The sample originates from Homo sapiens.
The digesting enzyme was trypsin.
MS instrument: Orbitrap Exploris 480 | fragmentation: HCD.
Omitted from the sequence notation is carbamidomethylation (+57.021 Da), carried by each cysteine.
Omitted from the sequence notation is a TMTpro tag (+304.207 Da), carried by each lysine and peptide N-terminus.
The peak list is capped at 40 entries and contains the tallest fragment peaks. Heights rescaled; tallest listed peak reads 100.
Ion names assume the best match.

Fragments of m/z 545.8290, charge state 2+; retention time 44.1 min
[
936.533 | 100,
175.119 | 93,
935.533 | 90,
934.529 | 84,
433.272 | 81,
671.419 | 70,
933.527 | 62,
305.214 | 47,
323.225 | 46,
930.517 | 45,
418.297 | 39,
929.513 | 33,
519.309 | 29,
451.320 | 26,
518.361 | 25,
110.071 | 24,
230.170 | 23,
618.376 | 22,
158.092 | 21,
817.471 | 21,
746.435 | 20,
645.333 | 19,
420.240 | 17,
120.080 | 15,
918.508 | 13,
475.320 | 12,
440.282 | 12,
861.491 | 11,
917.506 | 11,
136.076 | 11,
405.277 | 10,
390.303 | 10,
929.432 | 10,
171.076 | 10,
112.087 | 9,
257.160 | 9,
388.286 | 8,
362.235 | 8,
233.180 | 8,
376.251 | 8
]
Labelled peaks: y1 at 175.119, y6 at 671.419, b1 at 420.240, b2 at 519.309, b3 at 618.376, b4 at 746.435, b5 at 817.471, y1-NH3 at 158.092, y2-NH3 at 257.160, immonium R-NH3 at 112.087, whole tag at 305.214
Rank 1: DVVQAVR
Reliability: 0.99
Formula: C41[13C]7H84N12[15N]2O14 | Calculated monoisotopic mass: 1089.6467 Da | Error: -3.0 ppm | Share of listed intensity explained: 29% | Bonds covered: 6 of 6 | Protein: 1-phosphatidylinositol 4,5-bisphosphate phosphodiesterase delta-3 (PLCD3, Q8N3E9) | Protein positions: 409-415 | Species: Homo sapiens | Observed mass: 1089.643 Da